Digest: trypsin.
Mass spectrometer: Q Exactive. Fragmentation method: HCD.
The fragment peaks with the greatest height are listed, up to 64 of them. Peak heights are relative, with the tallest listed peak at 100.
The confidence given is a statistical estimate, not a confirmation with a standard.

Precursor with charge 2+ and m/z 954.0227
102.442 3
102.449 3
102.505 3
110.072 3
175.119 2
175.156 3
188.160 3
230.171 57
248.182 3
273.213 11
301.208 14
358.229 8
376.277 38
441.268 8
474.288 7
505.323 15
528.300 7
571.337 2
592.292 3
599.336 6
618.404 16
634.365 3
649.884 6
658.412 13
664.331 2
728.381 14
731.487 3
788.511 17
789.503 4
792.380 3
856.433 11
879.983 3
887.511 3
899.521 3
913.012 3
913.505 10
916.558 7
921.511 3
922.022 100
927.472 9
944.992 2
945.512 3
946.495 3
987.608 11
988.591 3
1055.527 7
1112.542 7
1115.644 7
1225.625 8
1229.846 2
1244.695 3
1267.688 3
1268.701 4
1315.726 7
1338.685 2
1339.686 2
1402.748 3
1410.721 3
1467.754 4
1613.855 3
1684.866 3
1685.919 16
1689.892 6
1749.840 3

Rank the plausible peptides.
[TMT6plex]-AGM[Oxidation]SAEQAQGLLEK[TMT6plex] (0.99)

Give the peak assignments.
- cleaved tag, 230.171
- a1, 273.213
- b1, 301.208
- b2, 358.229
- y1, 376.277
- b3-CH4SO, 441.268
- y2, 505.323
- b4-CH4SO, 528.300
- b4, 592.292
- b5-CH4SO, 599.336
- y3, 618.404
- b6-CH4SO, 728.381
- y4, 731.487
- y5, 788.511
- b6, 792.380
- b7-CH4SO, 856.433
- y6, 916.558
- precursor-CH4SO^2, 922.022
- b8-CH4SO, 927.472
- precursor-NH3^2, 945.512
- y7, 987.608
- b9-CH4SO, 1055.527
- y9, 1244.695
- y10, 1315.726

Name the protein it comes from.
Glutathione S-transferase kappa 1 (GSTK1, Q9Y2Q3), residues 145 to 158.

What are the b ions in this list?
b1, b2, b4 and b6.